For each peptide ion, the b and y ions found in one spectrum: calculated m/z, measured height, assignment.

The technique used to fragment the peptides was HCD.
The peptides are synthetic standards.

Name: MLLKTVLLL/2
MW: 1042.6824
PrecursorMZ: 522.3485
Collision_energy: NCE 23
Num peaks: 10
132.102 414 y1
245.132 217 b2
245.186 335 y2
358.216 36 b3
358.270 23 y3
400.259 121 b7^2+
456.801 231 b8^2+
686.427 90 b6
799.511 999 b7
912.595 703 b8

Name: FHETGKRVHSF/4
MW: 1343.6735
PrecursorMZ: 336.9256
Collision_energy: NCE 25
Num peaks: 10
166.086 254 y1
253.118 159 y2
285.135 165 b2
364.861 194 b9^3+
393.872 417 b10^3+
399.876 999 y10^3+
414.177 33 b3
415.735 82 y7^2+
466.259 36 y8^2+
530.780 46 y9^2+

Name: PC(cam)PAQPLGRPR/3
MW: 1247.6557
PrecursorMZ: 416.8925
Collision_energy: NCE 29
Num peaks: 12
175.119 39 y1
258.091 152 b2
272.172 12 y2
348.219 19 y6^2+
412.248 14 y7^2+
426.181 6 b4
447.767 54 y8^2+
485.294 12 y4
496.293 999 y9^2+
554.239 7 b5
576.309 184 y10^2+
695.431 54 y6

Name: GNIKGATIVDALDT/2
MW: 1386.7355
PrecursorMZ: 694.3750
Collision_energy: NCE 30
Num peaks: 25
120.066 157 y1
172.072 266 b2
235.092 528 y2
285.156 196 b3
321.682 7 b7^2+
348.177 87 y3
378.224 154 b8^2+
413.251 71 b4
419.214 8 y4
427.758 351 b9^2+
470.272 55 b5
485.272 999 b10^2+
520.790 171 b11^2+
534.241 23 y5
541.309 241 b6
577.332 10 b12^2+
633.309 32 y6
642.357 374 b7
755.441 936 b8
854.509 297 b9
969.536 545 b10
1040.573 732 b11
1103.594 17 y11
1153.658 129 b12
1268.684 16 b13

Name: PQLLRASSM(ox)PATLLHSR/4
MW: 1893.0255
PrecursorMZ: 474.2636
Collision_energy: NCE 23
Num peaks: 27
175.119 39 y1
200.109 171 y3^2+
226.119 301 b2
256.651 156 y4^2+
262.151 123 y2
313.193 97 y5^2+
339.203 46 b3
363.716 112 y6^2+
399.210 629 y3
427.248 87 b8^2+
447.761 166 y8^2+
500.766 999 b9^2+
512.294 455 y4
519.284 140 y14^3+
544.968 33 b15^3+
556.979 596 y15^3+
584.811 177 b11^2+
599.665 282 y16^3+
625.378 306 y5
635.335 273 b12^2+
691.877 116 b13^2+
726.426 617 y6
748.419 22 b14^2+
778.422 14 y14^2+
797.463 34 y7
894.516 68 y8
1000.524 51 b9

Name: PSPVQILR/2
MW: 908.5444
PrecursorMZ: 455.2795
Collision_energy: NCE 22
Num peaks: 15
175.119 19 y1
185.092 395 b2
282.145 4 b3
288.203 12 y2
363.237 999 y6^2+
381.213 20 b4
401.287 25 y3
406.753 135 y7^2+
509.272 7 b5
529.346 79 y4
622.356 9 b6
628.414 33 y5
725.467 644 y6
735.440 11 b7
812.499 108 y7

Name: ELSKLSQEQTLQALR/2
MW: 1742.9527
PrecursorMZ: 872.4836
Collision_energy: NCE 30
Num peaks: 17
175.119 193 y1
288.203 59 y2
359.240 199 y3
458.261 59 b4
487.299 111 y4
571.345 230 b5
600.383 49 y5
658.377 47 b6
701.430 66 y6
707.904 223 y12^2+
751.420 421 y13^2+
807.962 64 y14^2+
829.489 188 y7
958.532 320 y8
1086.590 280 y9
1173.622 999 y10
1286.706 518 y11